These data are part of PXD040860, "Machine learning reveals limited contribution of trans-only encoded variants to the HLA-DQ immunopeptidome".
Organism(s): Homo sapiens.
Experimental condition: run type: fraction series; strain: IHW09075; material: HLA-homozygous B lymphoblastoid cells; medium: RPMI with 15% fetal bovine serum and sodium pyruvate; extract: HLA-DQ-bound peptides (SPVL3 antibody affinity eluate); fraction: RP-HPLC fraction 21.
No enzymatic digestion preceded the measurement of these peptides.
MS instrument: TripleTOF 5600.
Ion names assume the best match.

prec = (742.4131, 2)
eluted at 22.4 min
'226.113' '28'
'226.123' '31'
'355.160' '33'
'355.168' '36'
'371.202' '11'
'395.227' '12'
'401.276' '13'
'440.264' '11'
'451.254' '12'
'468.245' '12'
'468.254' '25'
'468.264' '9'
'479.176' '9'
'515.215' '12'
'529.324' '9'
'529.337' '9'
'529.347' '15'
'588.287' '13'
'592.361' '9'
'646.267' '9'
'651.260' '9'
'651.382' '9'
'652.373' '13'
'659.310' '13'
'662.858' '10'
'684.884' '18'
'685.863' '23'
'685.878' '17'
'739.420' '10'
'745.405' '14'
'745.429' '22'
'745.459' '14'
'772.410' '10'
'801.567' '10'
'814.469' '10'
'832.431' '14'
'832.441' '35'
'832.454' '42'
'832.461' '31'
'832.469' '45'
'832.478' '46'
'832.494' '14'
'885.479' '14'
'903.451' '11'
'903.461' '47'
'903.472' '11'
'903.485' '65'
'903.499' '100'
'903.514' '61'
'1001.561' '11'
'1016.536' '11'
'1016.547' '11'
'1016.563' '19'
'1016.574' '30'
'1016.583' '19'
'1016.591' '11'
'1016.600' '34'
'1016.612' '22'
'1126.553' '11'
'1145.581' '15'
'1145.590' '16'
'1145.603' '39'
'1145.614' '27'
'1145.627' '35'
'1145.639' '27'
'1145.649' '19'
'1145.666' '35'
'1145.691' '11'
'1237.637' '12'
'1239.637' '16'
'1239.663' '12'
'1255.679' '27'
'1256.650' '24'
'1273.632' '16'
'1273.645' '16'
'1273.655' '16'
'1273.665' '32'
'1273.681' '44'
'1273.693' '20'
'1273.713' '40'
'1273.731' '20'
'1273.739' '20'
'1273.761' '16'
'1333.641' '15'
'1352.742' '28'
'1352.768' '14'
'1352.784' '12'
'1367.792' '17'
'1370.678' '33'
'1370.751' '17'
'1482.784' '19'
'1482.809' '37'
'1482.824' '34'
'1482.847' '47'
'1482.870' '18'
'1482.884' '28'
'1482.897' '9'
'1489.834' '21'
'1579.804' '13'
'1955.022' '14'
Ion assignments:
- 401.276: y3
- 529.347: y4
- 745.429: y6
- 832.454: y7
- 903.485: y8
- 1016.574: y9
- 1145.614: y10
- 1273.681: y11
- 1370.751: y12
- 685.863: y12^2+
- 468.245: b4
- 652.373: b6
- 739.420: b7
- 1239.637: b11
- 1352.742: b12
- 814.469: y7-H2O
- 885.479: y8-H2O
- 1255.679: y11-H2O
- 1256.650: y11-NH3
- 355.160: int. PQE
Rank 1: LPQELASSEQRIL
Reliability: 0.99
Modified residues: none | Theoretical neutral mass: 1482.8042 Da | Precursor error: +5.0 ppm | Backbone bonds with an ion: 11 of 12 | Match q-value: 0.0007 | Taxon: Homo sapiens | Measured neutral mass: 1482.812 Da